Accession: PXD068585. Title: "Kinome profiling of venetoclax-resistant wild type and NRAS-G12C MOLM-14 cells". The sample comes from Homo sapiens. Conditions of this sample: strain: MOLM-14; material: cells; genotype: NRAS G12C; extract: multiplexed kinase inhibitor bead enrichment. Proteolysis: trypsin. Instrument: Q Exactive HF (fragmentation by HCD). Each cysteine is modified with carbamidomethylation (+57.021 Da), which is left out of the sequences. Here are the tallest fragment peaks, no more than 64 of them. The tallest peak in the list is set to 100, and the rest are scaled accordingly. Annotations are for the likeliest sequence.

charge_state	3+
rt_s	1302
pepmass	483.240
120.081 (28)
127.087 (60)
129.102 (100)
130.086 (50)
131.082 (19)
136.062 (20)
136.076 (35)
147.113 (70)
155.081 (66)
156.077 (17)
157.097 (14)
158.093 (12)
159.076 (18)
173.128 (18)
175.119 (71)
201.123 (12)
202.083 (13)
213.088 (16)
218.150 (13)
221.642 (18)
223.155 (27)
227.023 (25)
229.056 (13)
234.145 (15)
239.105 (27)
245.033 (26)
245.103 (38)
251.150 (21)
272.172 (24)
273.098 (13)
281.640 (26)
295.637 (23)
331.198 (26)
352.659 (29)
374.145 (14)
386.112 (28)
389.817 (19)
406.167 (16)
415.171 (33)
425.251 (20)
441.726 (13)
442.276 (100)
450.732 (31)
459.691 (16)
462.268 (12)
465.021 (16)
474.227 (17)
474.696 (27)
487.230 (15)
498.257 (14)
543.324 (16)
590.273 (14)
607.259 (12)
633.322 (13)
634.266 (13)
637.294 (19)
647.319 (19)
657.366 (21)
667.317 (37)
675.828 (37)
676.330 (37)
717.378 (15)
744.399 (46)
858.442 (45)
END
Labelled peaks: 175.119 [y1], 442.276 [y4], 221.642 [y4²⁺], 543.324 [y5], 657.366 [y6], 744.399 [y7], 858.442 [y8], 498.257 [y9²⁺], 647.319 [y12²⁺], 675.828 [y13²⁺], 155.081 [b2], 590.273 [b6], 295.637 [b6²⁺], 352.659 [b7²⁺], 637.294 [b13²⁺], 158.093 [y1-NH3], 425.251 [y4-NH3], 667.317 [y13-NH3²⁺], 127.087 [a2], 676.330 [y13²⁺ iso1]
First choice: PGPNSHNSNTPGIR
Est. probability: 99%
Chemical formula: C59H94N22O21; Calculated mass: 1446.6964 Da; Share of listed intensity explained: 41%; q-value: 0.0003; Protein match: Tyrosine-protein kinase HCK (HCK, P08631); Protein positions: 61-74; Precursor neutral mass: 1446.698 Da; Order not fixed by the main ion series: P3-S5, P11-I13